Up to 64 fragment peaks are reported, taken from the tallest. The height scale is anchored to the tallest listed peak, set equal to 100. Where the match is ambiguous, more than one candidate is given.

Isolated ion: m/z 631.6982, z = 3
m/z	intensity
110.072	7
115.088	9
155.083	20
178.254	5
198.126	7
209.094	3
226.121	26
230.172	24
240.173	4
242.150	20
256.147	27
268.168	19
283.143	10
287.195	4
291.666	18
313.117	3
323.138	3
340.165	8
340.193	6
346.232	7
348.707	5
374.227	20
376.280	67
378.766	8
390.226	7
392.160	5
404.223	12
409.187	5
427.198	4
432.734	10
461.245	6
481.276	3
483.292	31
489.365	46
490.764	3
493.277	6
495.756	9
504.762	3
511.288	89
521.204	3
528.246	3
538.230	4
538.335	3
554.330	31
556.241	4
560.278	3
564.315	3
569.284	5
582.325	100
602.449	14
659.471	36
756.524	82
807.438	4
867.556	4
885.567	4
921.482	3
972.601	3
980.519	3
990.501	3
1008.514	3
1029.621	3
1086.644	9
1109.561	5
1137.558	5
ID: [TMT6plex]-GSHAPQGGSEPGLIK[TMT6plex]
Confidence: confident, 99%
Molecular formula: C77[13C]8H139N21[15N]2O25
Monoisotopic mass: 1892.0522 Da
Precursor mass error: +10.9 ppm
Intensity explained: 90%
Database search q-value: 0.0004
Protein: YdjI (Dhaf_3078, B8G040)
Residues: 291-305
Residues whose order the peaks leave open: none
Peak identities: 376.28 is y1; 489.37 is y2; 602.45 is y3; 659.47 is y4; 756.52 is y5; 378.77 is y5(2+); 885.57 is y6; 972.60 is y7; 1029.62 is y8; 1086.64 is y9; 287.20 is b1; 374.23 is b2; 511.29 is b3; 256.15 is b3(2+); 582.33 is b4; 291.67 is b4(2+); 340.19 is b5(2+); 807.44 is b6; 404.22 is b6(2+); 432.73 is b7(2+); 921.48 is b8; 461.25 is b8(2+); 1008.51 is b9; 504.76 is b9(2+); 1137.56 is b10; 569.28 is b10(2+); 867.56 is y6-18; 493.28 is b3-18; 564.32 is b4-18; 990.50 is b9-18; 495.76 is b9-18(2+); 560.28 is b10-18(2+); 346.23 is a2; 483.29 is a3; 554.33 is a4; 980.52 is a9; 1109.56 is a10; 155.08 is int. PG; 198.13 is int. PQ-28; 226.12 is int. PQ; 268.17 is int. PGL; 283.14 is int. PQG; 340.17 is int. PQGG; 427.20 is int. PQGGS; 556.24 is int. PQGGSE; 110.07 is immonium H; 230.17 is tag ion

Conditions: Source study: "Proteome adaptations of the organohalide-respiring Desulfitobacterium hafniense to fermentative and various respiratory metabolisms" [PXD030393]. Origin (species): Desulfitobacterium hafniense DCB-2. Sample conditions: strain: DCB-2; material: cells; extract: OFF-Gel peptide fraction; fraction: 09. The proteins had been digested by trypsin. Spectra were acquired by HCD fragmentation; the instrument was Orbitrap Fusion Lumos.